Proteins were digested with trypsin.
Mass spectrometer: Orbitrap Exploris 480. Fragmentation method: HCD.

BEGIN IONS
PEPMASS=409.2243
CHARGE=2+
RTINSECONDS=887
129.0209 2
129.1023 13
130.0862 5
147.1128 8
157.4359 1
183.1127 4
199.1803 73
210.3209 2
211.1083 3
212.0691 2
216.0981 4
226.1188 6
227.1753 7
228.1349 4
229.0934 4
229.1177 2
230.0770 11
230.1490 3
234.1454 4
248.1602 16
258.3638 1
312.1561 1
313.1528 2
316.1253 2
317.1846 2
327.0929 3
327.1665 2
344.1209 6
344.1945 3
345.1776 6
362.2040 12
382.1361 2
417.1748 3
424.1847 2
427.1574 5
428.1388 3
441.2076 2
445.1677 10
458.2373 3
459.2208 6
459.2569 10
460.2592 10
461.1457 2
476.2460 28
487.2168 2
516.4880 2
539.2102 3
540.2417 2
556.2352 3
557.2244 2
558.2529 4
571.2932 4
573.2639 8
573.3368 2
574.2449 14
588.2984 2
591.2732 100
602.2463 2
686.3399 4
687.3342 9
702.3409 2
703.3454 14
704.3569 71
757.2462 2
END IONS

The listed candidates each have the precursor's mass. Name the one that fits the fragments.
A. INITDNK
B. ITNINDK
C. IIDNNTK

Result: C, IIDNNTK. The counts of b and y ions that match are 3 for A, 2 for B and 7 for C.

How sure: 99%
Peaks accounted for: 129.10 (y1-H2O+); 130.09 (y1-NH3+); 147.11 (y1+); 199.18 (a2+); 216.10 (internal NT); 227.18 (b2+); 229.09 (internal NN); 229.12 (internal ID); 230.08 (internal DN); 230.15 (y2-H2O+); 248.16 (y2+); 344.12 (internal DNN); 344.19 (y3-H2O+); 345.18 (y3-NH3+); 362.20 (y3+); 445.17 (internal DNNT); 458.24 (y4-H2O+); 459.22 (y4-NH3+); 476.25 (y4+); 573.26 (y5-H2O+); 574.24 (y5-NH3+); 591.27 (y5+); 686.34 (y6-H2O+); 687.33 (y6-NH3+); 704.36 (y6+)